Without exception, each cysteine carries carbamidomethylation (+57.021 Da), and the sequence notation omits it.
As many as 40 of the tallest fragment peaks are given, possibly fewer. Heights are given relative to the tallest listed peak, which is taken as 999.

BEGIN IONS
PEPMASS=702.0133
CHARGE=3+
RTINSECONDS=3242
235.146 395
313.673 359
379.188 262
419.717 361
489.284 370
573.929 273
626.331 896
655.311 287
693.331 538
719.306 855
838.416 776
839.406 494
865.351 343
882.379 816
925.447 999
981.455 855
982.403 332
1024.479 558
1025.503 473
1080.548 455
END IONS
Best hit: RGM(+15.99)VGSDYVVVSPDHGGVTR
Estimated probability: 90%
Mods: oxidation on M3 | Elemental formula: C88H142N28O30S | Calculated monoisotopic mass: 2103.0167 Da | Precursor error: +0.6 ppm | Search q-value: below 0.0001 | Species: Streptococcus pneumoniae | Measured neutral mass: 2103.018 Da | Residues the ladder does not order: R1-D7, P13-D14, G16-R20
Explained peaks: 313.67 y6^2+; 419.72 y8^2+; 489.28 y5; 626.33 y6; 719.31 b7; 838.42 y8; 865.35 b8-17; 882.38 b8; 925.45 y9; 981.46 b9

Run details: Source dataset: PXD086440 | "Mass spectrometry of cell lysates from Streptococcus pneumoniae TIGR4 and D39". Species listed for the study: Streptococcus pneumoniae TIGR4 and Streptococcus pneumoniae D39. Sample details: strain: TIGR4; genotype: wild type; material: cell lysate; extract: size-exclusion fractions 4-5, >10 kDa, SDS-PAGE band. Peptides were produced with trypsin as the protease. Measured on Q Exactive HF.